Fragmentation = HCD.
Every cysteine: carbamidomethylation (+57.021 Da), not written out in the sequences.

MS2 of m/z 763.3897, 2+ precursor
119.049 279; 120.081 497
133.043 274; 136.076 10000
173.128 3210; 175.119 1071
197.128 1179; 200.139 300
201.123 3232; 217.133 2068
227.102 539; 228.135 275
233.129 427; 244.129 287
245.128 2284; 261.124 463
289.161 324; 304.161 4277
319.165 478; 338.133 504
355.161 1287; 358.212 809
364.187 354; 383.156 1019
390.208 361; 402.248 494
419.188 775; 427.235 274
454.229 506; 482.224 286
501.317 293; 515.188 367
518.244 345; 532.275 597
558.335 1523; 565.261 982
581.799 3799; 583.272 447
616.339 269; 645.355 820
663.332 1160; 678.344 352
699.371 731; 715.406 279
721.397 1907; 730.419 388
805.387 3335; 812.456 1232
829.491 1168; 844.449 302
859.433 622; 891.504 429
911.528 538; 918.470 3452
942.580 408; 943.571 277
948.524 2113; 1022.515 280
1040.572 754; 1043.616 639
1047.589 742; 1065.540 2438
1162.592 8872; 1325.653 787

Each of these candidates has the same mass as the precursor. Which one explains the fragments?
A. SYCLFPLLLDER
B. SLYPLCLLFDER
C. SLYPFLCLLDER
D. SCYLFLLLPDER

Candidate C. Count the b and y ions that match: 6 for A, 10 for B, 15 for C and 4 for D.

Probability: 99%
Interpreted peaks:
120.08,immonium F
133.04,immonium C(cam)
136.08,immonium Y
173.13,a2
175.12,y1
201.12,b2
217.13,int(PF-CO)
233.13,int(YP-CO)
245.13,int(PF)
261.12,int(YP)
304.16,y2
358.21,int(PFL)
364.19,b3
419.19,y3
518.24,int(PFLC)
532.28,y4
581.80,y9++
645.36,y5
663.33,y10++
721.40,b6
805.39,y6
918.47,y7
1065.54,y8
1162.59,y9
1325.65,y10